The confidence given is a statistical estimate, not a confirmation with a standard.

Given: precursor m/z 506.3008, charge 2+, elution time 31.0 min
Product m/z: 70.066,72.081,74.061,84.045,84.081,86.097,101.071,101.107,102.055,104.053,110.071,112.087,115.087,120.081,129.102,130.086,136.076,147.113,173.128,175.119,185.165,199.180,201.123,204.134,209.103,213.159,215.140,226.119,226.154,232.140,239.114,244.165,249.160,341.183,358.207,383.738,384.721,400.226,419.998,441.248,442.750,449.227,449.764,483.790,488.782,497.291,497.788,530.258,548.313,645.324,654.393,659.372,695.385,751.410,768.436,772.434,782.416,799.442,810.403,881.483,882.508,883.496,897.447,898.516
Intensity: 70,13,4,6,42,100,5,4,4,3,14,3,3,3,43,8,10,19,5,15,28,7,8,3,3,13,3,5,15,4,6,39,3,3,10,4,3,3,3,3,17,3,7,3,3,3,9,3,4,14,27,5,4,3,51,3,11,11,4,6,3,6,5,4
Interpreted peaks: immonium P (70.066), immonium V (72.081), immonium K-NH3 (84.081), immonium L/I (86.097), immonium K (101.107), immonium R-NH3 (112.087), y1-H2O (129.102), y1-NH3 (130.086), y1 (147.113), a2 (185.165), b2 (213.159), y2-H2O (226.154), y2 (244.165), y3-NH3 (341.183), y3 (358.207), b7^2 (384.721), y7^2 (400.226), y8-NH3^2 (441.248), prec-H2O^2 (497.291), prec-NH3^2 (497.788), y5 (530.258), b6 (654.393), b7-NH3 (751.410), b7 (768.436), y7-NH3 (782.416), y7 (799.442), y8-NH3 (881.483), y8 (898.516)
Rank 1: IVLRGDNPK
ID confidence: 99%
Could also be: nothing close
PTMs: none
Elemental formula: C44H78N14O13
Theoretical neutral mass: 1010.5873 Da
Precursor mass error: -0.2 ppm
Explained intensity: 73%
Bonds covered: 6 of 8
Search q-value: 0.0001
Source protein: Signal peptidase complex subunit 3 (SPCS3, P61009)
Protein positions: 109-117
Species: Homo sapiens
Measured neutral mass: 1010.587 Da

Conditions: Organisms in this study: Homo sapiens and Mus musculus. Peptides were generated by digestion with trypsin. The instrument used was Q Exactive.